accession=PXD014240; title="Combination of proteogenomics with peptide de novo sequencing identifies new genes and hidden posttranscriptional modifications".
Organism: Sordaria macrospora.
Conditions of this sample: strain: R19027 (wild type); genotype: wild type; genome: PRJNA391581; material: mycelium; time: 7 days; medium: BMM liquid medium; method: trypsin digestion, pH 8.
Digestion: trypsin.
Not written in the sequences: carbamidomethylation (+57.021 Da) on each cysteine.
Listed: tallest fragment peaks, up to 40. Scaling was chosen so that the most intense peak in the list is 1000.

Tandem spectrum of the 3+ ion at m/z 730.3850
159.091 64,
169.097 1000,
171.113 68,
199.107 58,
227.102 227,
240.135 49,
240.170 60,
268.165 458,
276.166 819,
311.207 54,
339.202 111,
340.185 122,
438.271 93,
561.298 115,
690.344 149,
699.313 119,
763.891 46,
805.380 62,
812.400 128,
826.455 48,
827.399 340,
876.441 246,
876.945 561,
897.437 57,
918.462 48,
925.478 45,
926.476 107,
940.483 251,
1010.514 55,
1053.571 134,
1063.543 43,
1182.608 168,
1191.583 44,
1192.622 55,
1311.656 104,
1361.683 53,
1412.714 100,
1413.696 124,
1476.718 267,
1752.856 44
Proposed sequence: VAPAVPEITEEILHEAVDTR - near certain
Modifications: none
Chemical formula: C96H157N25O33
Calculated monoisotopic mass: 2188.1376 Da
Error: -2.0 ppm
Share of listed intensity explained: 71%
Protein: Uncharacterized protein (SMACR_01089, A0A8S8ZFK4)
Protein positions: 2-21
Species: Sordaria macrospora
Neutral mass: 2188.133 Da
Fragment annotation: 276.166 y2, 561.298 y5, 690.344 y6, 827.399 y7, 940.483 y8, 1053.571 y9, 1182.608 y10, 1311.656 y11, 1412.714 y12, 876.441 y15++, 171.113 b2, 268.165 b3, 339.202 b4, 438.271 b5, 240.170 a3, 311.207 a4, 169.097 int AP, 199.107 int PE-CO, 227.102 int PE, 240.135 int APA, 340.185 int PEI